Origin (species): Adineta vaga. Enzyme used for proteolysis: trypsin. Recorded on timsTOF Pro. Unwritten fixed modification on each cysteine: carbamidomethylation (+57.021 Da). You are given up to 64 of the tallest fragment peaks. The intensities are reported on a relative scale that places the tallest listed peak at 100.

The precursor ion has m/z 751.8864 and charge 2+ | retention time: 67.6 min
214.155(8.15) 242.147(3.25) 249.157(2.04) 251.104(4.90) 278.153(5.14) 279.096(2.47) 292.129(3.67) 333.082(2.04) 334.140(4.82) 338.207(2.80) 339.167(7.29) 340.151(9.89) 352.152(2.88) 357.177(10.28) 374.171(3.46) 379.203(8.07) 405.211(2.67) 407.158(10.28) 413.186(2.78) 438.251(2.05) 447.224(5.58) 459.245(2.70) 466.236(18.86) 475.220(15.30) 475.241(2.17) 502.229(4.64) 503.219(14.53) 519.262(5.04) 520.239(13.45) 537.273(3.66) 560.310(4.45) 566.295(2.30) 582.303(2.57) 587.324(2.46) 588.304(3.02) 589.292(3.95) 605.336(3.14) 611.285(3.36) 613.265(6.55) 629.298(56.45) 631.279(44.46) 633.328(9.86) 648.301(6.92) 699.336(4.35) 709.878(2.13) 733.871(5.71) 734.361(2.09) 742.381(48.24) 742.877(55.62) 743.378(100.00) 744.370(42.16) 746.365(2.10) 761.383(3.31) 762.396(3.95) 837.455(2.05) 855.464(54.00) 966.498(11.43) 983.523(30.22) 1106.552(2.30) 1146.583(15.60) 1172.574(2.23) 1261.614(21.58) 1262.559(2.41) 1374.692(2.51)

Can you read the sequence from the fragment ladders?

Precursor: m/z 751.8864; charge: 2+; neutral mass: 1501.758 Da.

Take water plus a proton (19.018) as the start and read the y series from the C-terminus:
y2 278.153: +259.135 = a gap consistent with K + M
y3 379.203: +101.050 = T
y4 466.236: +87.033 = S
y5 629.298: +163.062 = Y
y6 742.381: +113.083 = L/I
y7 855.464: +113.083 = L/I
y8 983.523: +128.059 = Q
y9 1146.583: +163.060 = Y
y10 1261.614: +115.031 = D
y11 1374.692: +113.078 = L/I
From the final y ion to the full peptide (MH+): 128.07 = Q

From the N-terminus, the b series, with one proton (1.007) as its origin:
b2 242.147: +241.140 = a gap consistent with L/I + Q
b3 357.177: +115.030 = D
b4 520.239: +163.062 = Y
b5 648.301: +128.062 = Q
b6 761.383: +113.082 = L/I

Combined: QLDYQLLYST(259.135 Da). These steps give only the mass of each gap. L = Leu or Ile.

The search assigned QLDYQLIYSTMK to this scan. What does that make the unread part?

The gap of 259.135 is MK, calculated 259.135.
Peptide mass: 1501.749 Da (calculated).

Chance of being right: 0.99
Peak labels:
a2: 214.155
b2: 242.147
internal YS: 251.104
y2: 278.153
internal DY: 279.096
internal YQ: 292.129
internal YST-H2O: 334.140
b3-H2O: 339.167
b3-NH3: 340.151
internal YST: 352.152
b3: 357.177
y3: 379.203
internal YQL: 405.211
internal DYQ: 407.158
y4: 466.236
b4-H2O: 502.229
b4-NH3: 503.219
b4: 520.239
y5-H2O: 611.285
y5: 629.298
b5-NH3: 631.279
b5: 648.301
y6: 742.381
prec-H2O++: 742.877
prec-NH3++: 743.378
b6-NH3: 744.370
b6: 761.383
y7-H2O: 837.455
y7: 855.464
y8-NH3: 966.498
y8: 983.523
b9-H2O: 1106.552
y9: 1146.583
y10: 1261.614
y11: 1374.692